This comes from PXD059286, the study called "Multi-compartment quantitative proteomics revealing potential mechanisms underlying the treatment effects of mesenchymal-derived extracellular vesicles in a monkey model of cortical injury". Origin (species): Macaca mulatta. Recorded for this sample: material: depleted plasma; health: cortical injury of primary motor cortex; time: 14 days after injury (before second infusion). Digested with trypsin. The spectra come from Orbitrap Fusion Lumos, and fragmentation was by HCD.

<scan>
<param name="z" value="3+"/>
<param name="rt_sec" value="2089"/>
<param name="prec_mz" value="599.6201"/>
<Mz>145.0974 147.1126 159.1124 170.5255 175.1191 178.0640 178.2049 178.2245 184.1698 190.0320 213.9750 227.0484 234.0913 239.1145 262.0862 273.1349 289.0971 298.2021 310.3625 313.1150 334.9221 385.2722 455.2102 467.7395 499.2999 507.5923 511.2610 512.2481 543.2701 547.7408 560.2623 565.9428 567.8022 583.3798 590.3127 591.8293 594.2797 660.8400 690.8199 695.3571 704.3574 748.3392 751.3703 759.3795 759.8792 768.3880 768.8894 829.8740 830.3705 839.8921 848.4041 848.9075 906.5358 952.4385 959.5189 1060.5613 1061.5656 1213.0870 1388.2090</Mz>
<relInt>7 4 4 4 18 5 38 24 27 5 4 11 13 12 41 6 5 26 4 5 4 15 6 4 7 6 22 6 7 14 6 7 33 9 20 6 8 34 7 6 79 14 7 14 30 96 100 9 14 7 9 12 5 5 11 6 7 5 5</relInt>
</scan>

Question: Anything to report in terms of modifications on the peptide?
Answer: Yes. On the peptide: carbamidomethylation on C2.

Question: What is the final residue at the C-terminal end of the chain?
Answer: Arginine (R)

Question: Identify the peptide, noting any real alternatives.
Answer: {"TC(cam)QSWLSMTPHRHR": "99%"}

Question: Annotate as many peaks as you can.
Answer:
y1 175.1191
a2 234.0913
b2 262.0862
internal C(cam)Q 289.0971
y7^2+ 467.7395
y8^2+ 511.2610
y9^2+ 567.8022
y10^2+ 660.8400
y11-H2O^2+ 695.3571
y11^2+ 704.3574
y12-H2O^2+ 759.3795
y12-NH3^2+ 759.8792
y12^2+ 768.3880
y12^2+ M+1 768.8894
y13-NH3^2+ 839.8921
y13^2+ 848.4041
y13^2+ M+1 848.9075

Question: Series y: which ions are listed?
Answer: y1, y7, y8, y9, y10, y11, y12 and y13.

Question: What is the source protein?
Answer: Apolipoprotein(a) (LPA, P14417), residues 860 to 873 (other genes whose proteins hold it: 1).